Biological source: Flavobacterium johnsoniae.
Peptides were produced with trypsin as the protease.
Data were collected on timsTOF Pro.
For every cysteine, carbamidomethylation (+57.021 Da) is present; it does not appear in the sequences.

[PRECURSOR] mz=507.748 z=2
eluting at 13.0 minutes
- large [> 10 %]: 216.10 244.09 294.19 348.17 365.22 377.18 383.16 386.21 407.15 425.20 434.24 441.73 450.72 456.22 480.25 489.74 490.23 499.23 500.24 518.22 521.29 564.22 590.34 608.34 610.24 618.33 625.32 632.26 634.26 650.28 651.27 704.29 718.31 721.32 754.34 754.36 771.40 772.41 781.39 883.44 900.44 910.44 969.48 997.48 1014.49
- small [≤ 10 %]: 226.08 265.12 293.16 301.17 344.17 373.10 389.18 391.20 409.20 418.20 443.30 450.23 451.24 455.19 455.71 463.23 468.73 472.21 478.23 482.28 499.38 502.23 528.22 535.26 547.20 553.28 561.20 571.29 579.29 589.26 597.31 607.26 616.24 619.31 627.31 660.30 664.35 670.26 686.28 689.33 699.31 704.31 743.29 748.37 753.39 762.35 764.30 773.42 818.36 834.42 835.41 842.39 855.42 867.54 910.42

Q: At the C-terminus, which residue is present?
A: Lysine, K.

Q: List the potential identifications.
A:
- NEYKDAFK (confidence 0.99)

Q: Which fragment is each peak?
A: 216.10 a2, 226.08 b2-H2O, 244.09 b2, 294.19 y2, 365.22 y3, 386.21 y6^2, 407.15 b3, 441.73 y7-H2O^2, 450.72 y7^2, 478.23 int. YKDA, 480.25 y4, 499.23 precursor-NH3^2, 518.22 b4-NH3, 535.26 b4, 590.34 y5-H2O, 608.34 y5, 632.26 b5-H2O, 650.28 b5, 704.29 b6-NH3, 721.32 b6, 753.39 y6-H2O, 771.40 y6, 900.44 y7, 1014.49 precursor

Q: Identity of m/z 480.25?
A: Ion: y4. m/z: 480.25. Corresponds to the last 4 residues (DAFK), charge 1+.